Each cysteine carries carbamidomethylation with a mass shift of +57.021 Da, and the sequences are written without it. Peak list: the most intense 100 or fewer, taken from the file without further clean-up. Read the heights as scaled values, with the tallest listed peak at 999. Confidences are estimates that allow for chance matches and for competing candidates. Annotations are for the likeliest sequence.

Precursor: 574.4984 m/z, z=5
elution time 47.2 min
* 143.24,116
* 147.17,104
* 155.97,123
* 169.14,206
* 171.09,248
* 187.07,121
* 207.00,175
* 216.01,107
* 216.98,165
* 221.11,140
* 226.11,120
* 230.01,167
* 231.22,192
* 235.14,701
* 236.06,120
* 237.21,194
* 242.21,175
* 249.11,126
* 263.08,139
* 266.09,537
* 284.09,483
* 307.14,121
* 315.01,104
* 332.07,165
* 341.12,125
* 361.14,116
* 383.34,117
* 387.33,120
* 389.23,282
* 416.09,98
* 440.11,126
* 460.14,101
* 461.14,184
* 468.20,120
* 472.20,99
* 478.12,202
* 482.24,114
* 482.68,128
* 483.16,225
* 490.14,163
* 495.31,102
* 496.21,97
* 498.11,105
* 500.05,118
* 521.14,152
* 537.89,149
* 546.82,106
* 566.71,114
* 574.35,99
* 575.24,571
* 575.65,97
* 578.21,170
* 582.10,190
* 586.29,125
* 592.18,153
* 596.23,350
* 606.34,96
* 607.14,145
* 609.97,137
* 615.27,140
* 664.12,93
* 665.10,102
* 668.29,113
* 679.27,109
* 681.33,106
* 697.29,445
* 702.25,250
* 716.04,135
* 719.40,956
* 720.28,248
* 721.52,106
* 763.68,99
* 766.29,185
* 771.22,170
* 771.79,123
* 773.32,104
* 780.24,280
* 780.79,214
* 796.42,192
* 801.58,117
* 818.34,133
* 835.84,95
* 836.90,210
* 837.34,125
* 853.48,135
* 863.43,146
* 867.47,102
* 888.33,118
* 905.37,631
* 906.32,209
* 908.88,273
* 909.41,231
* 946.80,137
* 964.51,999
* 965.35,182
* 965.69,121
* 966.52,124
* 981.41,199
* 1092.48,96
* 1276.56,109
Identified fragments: 147.17 y1 | 242.21 b2 | 266.09 y2-H2O | 284.09 y2 | 383.34 y3 | 389.23 b3 | 472.20 b4-H2O | 482.24 y4 | 586.29 b5-H2O | 697.29 y6 | 719.40 b6 | 720.28 b6+i | 773.32 b7-NH3 | 796.42 y7 | 836.90 y15²⁺ | 867.47 y8 | 888.33 b8-NH3 | 905.37 b8 | 906.32 b8+i | 909.41 y17²⁺ | 964.51 y9 | 965.35 y9+i
Hits:
1) KIFTNDADFSGITNDHKPAVSQVVHK (0.99)
PTMs: none
Molecular formula: C127H198N36O40
Share of listed intensity explained: 35%
Neutral mass: 2867.456 Da

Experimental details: Proteolysis was carried out with trypsin. The fragmentation method was HCD. Low-resolution MS/MS; allow 0.5 m/z on fragment masses.